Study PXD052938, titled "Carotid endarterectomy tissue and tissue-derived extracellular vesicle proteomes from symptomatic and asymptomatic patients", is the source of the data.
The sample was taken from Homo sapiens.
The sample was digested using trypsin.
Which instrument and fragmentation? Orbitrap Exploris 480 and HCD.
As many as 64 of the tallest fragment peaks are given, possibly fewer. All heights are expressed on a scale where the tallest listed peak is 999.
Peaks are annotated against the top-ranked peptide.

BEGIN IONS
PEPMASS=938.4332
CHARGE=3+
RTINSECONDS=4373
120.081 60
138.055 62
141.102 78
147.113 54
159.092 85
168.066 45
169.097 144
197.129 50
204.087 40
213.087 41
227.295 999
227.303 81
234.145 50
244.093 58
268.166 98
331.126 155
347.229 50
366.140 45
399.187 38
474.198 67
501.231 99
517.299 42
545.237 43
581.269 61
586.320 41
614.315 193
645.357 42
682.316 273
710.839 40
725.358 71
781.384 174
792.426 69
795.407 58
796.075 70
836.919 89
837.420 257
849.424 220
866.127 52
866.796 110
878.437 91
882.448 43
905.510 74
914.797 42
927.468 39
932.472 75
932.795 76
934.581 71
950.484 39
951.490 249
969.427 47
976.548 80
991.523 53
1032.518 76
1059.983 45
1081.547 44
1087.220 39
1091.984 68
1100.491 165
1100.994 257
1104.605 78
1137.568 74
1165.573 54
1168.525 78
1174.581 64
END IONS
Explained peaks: 581.27 y4, 682.32 y5, 781.38 y6, 951.49 y8, 1137.57 y9, 1100.49 y19²⁺, 331.13 b3, 501.23 b5, 614.32 b6, 244.09 y2-H2O, 1091.98 y19-NH3²⁺, 586.32 a6, 268.17 int GLP, 474.20 int PDFN, 545.24 int PDFNA, 120.08 immonium F, 159.09 immonium W, 1100.99 y19²⁺ 13C
Candidate peptides:
- SDQIGLPDFNAGAM(ox)ENWGLVTYREN	80%
- SDQIGLP(ox)DFNAGAMENWGLVTYREN	5%
Protein match: Aminopeptidase N (ANPEP, P15144); Organism: Homo sapiens; Observed mass: 2812.278 Da